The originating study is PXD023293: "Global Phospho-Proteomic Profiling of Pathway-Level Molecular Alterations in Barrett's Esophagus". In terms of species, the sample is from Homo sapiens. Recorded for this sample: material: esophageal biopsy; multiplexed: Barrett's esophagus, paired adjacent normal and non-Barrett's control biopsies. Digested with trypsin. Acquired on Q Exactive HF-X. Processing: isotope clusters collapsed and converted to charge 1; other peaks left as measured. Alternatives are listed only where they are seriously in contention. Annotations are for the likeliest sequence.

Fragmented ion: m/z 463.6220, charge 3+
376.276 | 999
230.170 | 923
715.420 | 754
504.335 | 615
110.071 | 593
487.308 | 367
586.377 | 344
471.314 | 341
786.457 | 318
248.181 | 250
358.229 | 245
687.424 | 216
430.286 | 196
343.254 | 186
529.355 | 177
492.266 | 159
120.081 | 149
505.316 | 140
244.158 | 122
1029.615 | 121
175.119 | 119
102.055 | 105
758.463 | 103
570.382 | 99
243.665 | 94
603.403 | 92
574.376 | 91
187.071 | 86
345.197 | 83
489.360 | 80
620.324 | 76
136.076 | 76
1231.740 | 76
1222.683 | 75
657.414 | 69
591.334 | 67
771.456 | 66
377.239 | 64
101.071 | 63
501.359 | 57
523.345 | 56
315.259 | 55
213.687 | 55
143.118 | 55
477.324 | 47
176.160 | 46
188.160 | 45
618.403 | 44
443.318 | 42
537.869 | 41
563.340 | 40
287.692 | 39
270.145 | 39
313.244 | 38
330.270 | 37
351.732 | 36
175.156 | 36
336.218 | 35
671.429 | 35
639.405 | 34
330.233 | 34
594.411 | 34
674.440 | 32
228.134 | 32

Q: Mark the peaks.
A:
376.276 → y1
504.335 → y2
603.403 → y3
674.440 → y4
343.254 → b1
430.286 → b2
529.355 → b3
586.377 → b4
715.420 → b5
786.457 → b6
487.308 → y2-NH3
244.158 → y2-NH3++
657.414 → y4-NH3
315.259 → a1
501.359 → a3
687.424 → a5
758.463 → a6
187.071 → internal-GE
228.134 → internal-VQ
101.071 → imm(Q)
102.055 → imm(E)
230.170 → whole tag

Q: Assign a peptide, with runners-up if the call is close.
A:
1. [TMT6plex]-LSVGEAVQK[TMT6plex], probability 99%

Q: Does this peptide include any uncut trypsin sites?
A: No site was missed.

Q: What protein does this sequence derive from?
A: Envoplakin (EVPL, Q92817), residues 1915 to 1923.